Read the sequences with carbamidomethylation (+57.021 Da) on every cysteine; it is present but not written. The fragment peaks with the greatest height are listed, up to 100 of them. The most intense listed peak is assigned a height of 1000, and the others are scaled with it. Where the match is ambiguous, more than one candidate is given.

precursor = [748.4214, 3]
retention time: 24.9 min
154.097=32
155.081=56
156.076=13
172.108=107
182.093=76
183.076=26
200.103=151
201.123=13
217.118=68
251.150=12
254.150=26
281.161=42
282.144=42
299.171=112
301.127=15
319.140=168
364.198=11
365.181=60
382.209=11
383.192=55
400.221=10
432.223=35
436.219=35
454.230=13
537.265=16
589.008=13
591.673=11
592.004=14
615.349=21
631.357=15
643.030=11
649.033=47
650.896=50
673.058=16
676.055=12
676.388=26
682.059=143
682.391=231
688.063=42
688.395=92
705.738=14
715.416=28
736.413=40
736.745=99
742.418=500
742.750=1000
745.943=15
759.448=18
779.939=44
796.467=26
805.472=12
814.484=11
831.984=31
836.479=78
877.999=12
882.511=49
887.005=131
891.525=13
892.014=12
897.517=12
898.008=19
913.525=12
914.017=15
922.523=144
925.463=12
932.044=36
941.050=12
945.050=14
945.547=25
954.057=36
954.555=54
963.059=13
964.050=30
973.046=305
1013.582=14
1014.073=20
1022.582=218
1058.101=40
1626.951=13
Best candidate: QAVTATLEEKRKEKAKIHY, secure
Modified residues: none
Formula: C99H167N29O30
Calculated mass: 2242.2434 Da
Error: -0.4 ppm
Explained intensity: 81%
Cleavages seen: 13 of 18
Residues the ladder does not order: K10-E13, A15-K16, H18-Y19
Assignments: 172.108: a2 | 182.093: b2-H2O | 183.076: b2-NH3 | 200.103: b2 | 201.123: internal VT | 251.150: internal IH | 281.161: b3-H2O | 282.144: b3-NH3 | 299.171: b3 | 301.127: y2-H2O | 319.140: y2 | 382.209: b4-H2O | 383.192: b4-NH3 | 400.221: b4 | 432.223: y3 | 454.230: b5-NH3 | 631.357: y5 | 649.033: y16+++ | 650.896: y10++ | 682.059: y17+++ | 682.391: y17+++ iso1 | 705.738: y18+++ | 715.416: y11++ | 742.418: precursor-H2O+++ | 742.750: precursor-NH3+++ | 759.448: y6 | 779.939: y12++ | 836.479: y13++ | 877.999: y14-H2O++ | 887.005: y14++ | 897.517: b16-H2O++ | 898.008: b16-NH3++ | 913.525: y15-H2O++ | 914.017: y15-NH3++ | 922.523: y15++ | 925.463: b9-H2O | 954.057: b17-H2O++ | 954.555: b17-NH3++ | 963.059: b17++ | 964.050: y16-H2O++ | 973.046: y16++ | 1013.582: y17-H2O++ | 1014.073: y17-NH3++ | 1022.582: y17++ | 1058.101: y18++

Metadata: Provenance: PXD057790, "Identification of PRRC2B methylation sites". Sample species: Homo sapiens. Sample conditions: strain: HEK 293T; extract: chymotrypsin digest. The protease here was chymotrypsin. Instrument: Q Exactive, HCD.